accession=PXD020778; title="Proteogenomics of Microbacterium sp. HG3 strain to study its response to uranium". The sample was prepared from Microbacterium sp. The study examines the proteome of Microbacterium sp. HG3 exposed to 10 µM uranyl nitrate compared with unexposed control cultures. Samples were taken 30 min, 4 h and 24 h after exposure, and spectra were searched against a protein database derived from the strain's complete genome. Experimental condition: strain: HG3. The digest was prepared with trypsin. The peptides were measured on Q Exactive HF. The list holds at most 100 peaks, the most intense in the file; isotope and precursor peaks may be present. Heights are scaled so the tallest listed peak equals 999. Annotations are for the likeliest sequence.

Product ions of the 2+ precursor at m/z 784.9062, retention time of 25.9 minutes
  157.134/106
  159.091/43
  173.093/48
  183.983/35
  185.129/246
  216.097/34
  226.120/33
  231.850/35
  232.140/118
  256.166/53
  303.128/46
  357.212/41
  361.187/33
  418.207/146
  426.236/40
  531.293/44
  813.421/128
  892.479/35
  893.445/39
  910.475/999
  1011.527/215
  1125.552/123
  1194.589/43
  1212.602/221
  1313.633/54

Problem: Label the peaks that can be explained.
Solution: 232.140 = y2 +GR, 361.187 = y3 +E, 418.207 = y4 +G, 531.293 = y5 +L, 813.421 = y8 +PNA, 910.475 = y9 +P, 1011.527 = y10 +T, 1125.552 = y11 +N, 1212.602 = y12 +S, 1313.633 = y13 +T, 185.129 = b2 +LA, 256.166 = b3 +A, 357.212 = b4 +T, 892.479 = y9-H2O, 893.445 = y9-NH3, 1194.589 = y12-H2O, 426.236 = b5-H2O, 157.134 = a2, 173.093 = int AT, 216.097 = int NT, 303.128 = int TSN

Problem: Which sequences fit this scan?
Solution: LAATSNTPPNALGEGR
Certainty: 0.99

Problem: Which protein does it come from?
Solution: AFG1-like ATPase (MTE01_15620, A0A4Y3QL25, Microbacterium testaceum), residues 175 to 190 (other genes whose proteins hold it: 5).